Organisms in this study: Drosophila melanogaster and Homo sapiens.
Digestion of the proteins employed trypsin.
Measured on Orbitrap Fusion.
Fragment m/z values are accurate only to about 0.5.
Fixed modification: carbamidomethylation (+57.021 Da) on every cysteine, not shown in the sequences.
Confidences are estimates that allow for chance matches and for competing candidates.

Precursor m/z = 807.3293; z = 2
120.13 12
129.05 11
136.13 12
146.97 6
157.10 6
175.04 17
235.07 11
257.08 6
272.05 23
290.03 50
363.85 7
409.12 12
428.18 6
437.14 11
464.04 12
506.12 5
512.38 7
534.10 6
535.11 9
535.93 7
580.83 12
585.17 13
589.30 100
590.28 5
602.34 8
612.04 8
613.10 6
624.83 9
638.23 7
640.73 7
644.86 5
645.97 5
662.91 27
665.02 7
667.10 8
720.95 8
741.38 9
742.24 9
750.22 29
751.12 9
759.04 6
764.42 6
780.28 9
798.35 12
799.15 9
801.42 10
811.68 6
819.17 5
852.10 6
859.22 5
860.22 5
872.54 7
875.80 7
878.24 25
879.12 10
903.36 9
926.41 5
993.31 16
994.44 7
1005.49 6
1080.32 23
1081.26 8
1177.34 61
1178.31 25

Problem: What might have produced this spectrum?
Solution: {"SSDFPSDQSQACER": "99%"}

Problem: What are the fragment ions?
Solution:
- 120.13: F immonium
- 146.97: a2
- 175.04: y1 or b2
- 272.05: b3-H2O
- 290.03: b3
- 409.12: a4
- 437.14: b4
- 464.04: y3
- 506.12: a5
- 534.10: b5
- 535.11: y4
- 589.30: y10^2+
- 662.91: y11^2+
- 750.22: y6
- 751.12: y6 isotope
- 798.35: precursor-H2O^2+
- 860.22: y7-H2O
- 878.24: y7
- 879.12: y7 isotope
- 993.31: y8
- 994.44: y8 isotope
- 1080.32: y9
- 1081.26: y9 isotope
- 1177.34: y10
- 1178.31: y10 isotope

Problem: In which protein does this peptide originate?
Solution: CLIP-associating protein (chb, Q9NBD7, Drosophila melanogaster), residues 994 to 1007.